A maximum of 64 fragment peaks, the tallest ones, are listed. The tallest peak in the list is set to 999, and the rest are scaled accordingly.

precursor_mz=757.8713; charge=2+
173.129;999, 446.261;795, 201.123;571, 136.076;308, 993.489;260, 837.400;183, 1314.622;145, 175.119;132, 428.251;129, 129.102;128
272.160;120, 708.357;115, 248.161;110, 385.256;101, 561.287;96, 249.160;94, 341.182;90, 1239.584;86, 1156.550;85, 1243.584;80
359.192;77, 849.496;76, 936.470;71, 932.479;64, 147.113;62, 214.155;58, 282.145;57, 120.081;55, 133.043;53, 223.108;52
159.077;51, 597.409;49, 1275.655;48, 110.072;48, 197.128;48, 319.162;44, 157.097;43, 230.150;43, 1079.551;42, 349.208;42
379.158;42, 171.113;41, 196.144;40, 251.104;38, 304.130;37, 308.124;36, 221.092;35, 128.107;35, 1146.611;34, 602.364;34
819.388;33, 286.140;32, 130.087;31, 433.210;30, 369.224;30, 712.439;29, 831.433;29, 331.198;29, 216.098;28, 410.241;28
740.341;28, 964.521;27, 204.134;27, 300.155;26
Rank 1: TVASYGVEFDPTTK
Posterior probability: 99%
Formula: C68H103N15O24
Calculated mass: 1513.7300 Da
Bond coverage: 12 of 13
Order not fixed by the main ion series: T1-V2
Explained peaks: 147.113 is y1, 248.161 is y2, 349.208 is y3, 446.261 is y4, 561.287 is y5, 708.357 is y6, 837.400 is y7, 936.470 is y8, 993.489 is y9, 1156.550 is y10, 1243.584 is y11, 1314.622 is y12, 201.123 is b2, 272.160 is b3, 359.192 is b4, 129.102 is y1-H2O, 130.087 is y1-NH3, 230.150 is y2-H2O, 331.198 is y3-H2O, 428.251 is y4-H2O, 819.388 is y7-H2O, 341.182 is b4-H2O, 173.129 is a2, 157.097 is internal GV, 159.077 is internal AS, 171.113 is internal VA, 221.092 is internal YG, 223.108 is internal SY-CO, 251.104 is internal SY, 282.145 is internal PTT-H2O, 286.140 is internal GVE, 300.155 is internal PTT, 308.124 is internal SYG, 379.158 is internal ASYG, 433.210 is internal GVEF, 120.081 is imm(F), 136.076 is imm(Y)

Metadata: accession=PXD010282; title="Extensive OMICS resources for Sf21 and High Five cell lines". The study's record names Spodoptera frugiperda and Trichoplusia ni. The sample: strain: Sf21; material: cells; extract: tryptic peptides, high pH reversed-phase prefractionated; method: MaxQuant Andromeda peak list, HCD FTMS. Proteins were digested with trypsin. These are deconvoluted peaks, so an ion of higher charge, the precursor included, can appear at its 1+ m/z.